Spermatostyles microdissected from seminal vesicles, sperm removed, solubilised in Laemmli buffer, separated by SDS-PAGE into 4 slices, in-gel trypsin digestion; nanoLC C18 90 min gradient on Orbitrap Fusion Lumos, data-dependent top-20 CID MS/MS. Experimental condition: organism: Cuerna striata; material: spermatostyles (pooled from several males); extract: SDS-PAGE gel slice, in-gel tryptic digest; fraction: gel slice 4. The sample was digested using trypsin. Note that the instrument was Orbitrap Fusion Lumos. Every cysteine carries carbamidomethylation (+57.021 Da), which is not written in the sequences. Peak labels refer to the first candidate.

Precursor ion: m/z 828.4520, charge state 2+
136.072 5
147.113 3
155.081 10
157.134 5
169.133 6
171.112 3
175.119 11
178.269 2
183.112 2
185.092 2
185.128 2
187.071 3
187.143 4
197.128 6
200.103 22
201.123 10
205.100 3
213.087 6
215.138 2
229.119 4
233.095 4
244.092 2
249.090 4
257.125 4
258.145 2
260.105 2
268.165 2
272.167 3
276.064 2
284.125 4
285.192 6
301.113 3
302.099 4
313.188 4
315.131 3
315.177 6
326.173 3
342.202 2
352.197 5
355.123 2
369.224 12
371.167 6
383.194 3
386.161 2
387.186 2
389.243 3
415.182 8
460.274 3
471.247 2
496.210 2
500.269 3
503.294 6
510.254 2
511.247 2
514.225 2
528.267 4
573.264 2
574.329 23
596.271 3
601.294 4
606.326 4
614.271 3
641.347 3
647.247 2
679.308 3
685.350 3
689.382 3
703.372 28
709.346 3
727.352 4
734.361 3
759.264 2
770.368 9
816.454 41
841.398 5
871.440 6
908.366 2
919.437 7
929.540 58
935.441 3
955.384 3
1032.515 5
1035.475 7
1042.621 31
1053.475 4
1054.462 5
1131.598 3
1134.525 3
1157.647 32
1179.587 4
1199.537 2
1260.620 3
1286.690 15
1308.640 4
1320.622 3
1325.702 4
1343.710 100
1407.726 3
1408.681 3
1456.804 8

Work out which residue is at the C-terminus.
The residue is arginine (R).

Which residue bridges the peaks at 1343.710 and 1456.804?
The gap amounts to 113.094; the matching residue is leucine or isoleucine (L/I) at residue mass 113.084.

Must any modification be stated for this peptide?
No, nothing to report.

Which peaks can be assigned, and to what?
175.119  y1 +R
389.243  y3 +TL
503.294  y4 +N
574.329  y5 +A
703.372  y6 +E
816.454  y7 +I
929.540  y8 +L
1042.621  y9 +I
1157.647  y10 +D
1286.690  y11 +E
1343.710  y12 +G
1456.804  y13 +I
200.103  b3 +GAA
313.188  b4 +I
614.271  b7 +GED
727.352  b8 +I
685.350  y6-H2O
1325.702  y12-H2O
352.197  b5-H2O
596.271  b7-H2O
709.346  b8-H2O
285.192  a4
157.134  int(AI-CO)
171.112  int(IG)
185.128  int(AI)
187.071  int(GE)
187.143  int(TL-CO)
197.128  int(TL-H2O)
201.123  int(DI-CO)
215.138  int(TL)
229.119  int(DI)
302.099  int(GED)
315.131  int(EAN)
342.202  int(DIL)
415.182  int(IGED)

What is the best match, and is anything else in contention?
{"GAAIGEDILIEANTLR": 0.99}

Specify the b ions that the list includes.
b3, b4, b7 and b8.

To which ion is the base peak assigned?
Assignment for m/z 1343.710: y12, i.e. the last 12 residues (GEDILIEANTLR), charge 1+.

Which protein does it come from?
Thioesterase domain-containing protein (g.17425, A0A1B6ETZ1, Cuerna arida), residues 93 to 108.